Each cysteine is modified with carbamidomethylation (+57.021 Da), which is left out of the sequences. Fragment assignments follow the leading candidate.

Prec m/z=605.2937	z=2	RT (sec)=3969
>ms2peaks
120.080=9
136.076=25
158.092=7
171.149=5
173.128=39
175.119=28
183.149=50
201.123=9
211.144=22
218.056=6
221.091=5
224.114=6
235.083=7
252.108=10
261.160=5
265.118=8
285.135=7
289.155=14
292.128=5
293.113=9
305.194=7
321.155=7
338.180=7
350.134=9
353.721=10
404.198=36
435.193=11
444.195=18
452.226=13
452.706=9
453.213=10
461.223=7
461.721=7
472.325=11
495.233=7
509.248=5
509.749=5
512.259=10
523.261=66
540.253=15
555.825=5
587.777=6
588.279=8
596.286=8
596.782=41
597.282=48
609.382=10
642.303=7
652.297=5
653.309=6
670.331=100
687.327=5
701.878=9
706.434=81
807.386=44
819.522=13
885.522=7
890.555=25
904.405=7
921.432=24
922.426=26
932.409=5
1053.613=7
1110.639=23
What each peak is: 120.080 [immonium F], 136.076 [immonium Y], 158.092 [y1-NH3], 175.119 [y1], 224.114 [internal NH-CO], 252.108 [internal NH], 261.160 [a2], 285.135 [internal HF], 289.155 [b2], 321.155 [y2-NH3], 338.180 [y2], 404.198 [y6++], 435.193 [y3-NH3], 452.226 [y3], 452.706 [y7-NH3++], 461.223 [y7++], 461.721 [y7++ isotope], 509.248 [y8-NH3++], 509.749 [y8-NH3++ isotope], 512.259 [a4], 523.261 [y4], 540.253 [b4], 596.286 [parent-H2O++], 596.782 [parent-NH3++], 597.282 [parent-NH3++ isotope], 653.309 [y5-NH3], 670.331 [y5], 687.327 [b5], 807.386 [y6], 904.405 [y7-NH3], 921.432 [y7]
Peptide: [Formyl]-FLNHFANYR
Match probability: 85%
Modified residues: formylation on the N-terminus; Molecular formula: C57H76N16O14; Calculated mass: 1208.5727 Da; Mass error: +0.1 ppm; Share of listed intensity explained: 56%; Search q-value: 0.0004; Taxon: Mus musculus; Precursor neutral mass: 1208.573 Da; Stretches of unproven order: F1-L2

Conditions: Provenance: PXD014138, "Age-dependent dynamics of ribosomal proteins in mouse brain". The sample originates from Mus musculus. Sample conditions: strain: CD-1 IGS. The proteins were cleaved with trypsin. For these measurements the instrument was Orbitrap Fusion.